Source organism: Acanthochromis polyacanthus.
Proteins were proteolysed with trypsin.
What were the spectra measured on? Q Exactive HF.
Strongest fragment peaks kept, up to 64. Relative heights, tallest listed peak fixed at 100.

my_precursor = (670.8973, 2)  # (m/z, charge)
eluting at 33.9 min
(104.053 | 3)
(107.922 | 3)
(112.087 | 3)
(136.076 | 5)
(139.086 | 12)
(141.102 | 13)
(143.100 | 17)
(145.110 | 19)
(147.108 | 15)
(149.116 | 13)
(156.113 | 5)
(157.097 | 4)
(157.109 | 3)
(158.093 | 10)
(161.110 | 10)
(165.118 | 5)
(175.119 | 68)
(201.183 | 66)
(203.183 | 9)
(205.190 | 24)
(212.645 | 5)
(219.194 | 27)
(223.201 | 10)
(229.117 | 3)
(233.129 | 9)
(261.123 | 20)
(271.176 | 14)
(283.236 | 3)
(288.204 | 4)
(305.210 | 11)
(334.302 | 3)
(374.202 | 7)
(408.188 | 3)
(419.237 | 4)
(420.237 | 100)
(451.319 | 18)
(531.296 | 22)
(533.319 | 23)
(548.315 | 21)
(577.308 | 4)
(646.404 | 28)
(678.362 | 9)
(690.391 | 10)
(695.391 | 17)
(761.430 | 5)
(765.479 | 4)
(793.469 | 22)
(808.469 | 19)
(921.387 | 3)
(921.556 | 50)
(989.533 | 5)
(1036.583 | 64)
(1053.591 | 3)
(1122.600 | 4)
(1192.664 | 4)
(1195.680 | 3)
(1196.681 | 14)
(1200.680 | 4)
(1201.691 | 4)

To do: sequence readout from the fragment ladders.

For precursor m/z 670.8973 and charge 2+: neutral mass 1339.780 Da.

For the y series, read from the C-terminus and start from water plus a proton (19.018):
y1 175.119: +156.101 = R
y2 288.204: +113.085 = L/I
y4 548.315: +260.111 = tentatively L/I + M(+15.99), or P + Y, order unknown
y5 695.391: +147.076 = F
y6 808.469: +113.078 = L/I
y7 921.556: +113.087 = L/I
From the end of the y ladder to the whole peptide (MH+): 419.23 = D with the terminal +304.21

b-ion series, N-terminus onward, starting at 1.007 (a proton):
b1 420.237: +419.230 = D with the terminal +304.21
b2 533.319: +113.082 = L/I
b3 646.404: +113.085 = L/I
b4 793.469: +147.065 = F
b6 1053.591: +260.122 = tentatively L/I + M(+15.99), or P + Y, order unknown
MH+ less water exceeds the last b ion by 269.19, corresponding to tentatively L/I + R, order unknown

Putting the steps together: [iTRAQ8plex]-DLLF[gap 260.122]LR. This is not a full sequence. Any L could be I.

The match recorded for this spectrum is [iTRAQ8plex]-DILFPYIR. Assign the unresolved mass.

The gap of 260.122 is PY, calculated 260.116.
Peptide mass: 1339.781 Da (calculated).

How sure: almost certain
What each peak is:
y1 175.12
y2 288.20
y4 548.32
y5 695.39
y6 808.47
y7 921.56
b1 420.24
b2 533.32
b3 646.40
b4 793.47
b6 1053.59
y1-H2O 157.11
y1-NH3 158.09
y2-NH3 271.18
y4-NH3 531.30
y5-NH3 678.36
a4 765.48
internal PY-CO 233.13
internal PY 261.12
internal FPY 408.19
R-NH3 immonium 112.09
Y immonium 136.08
tag ion 305.21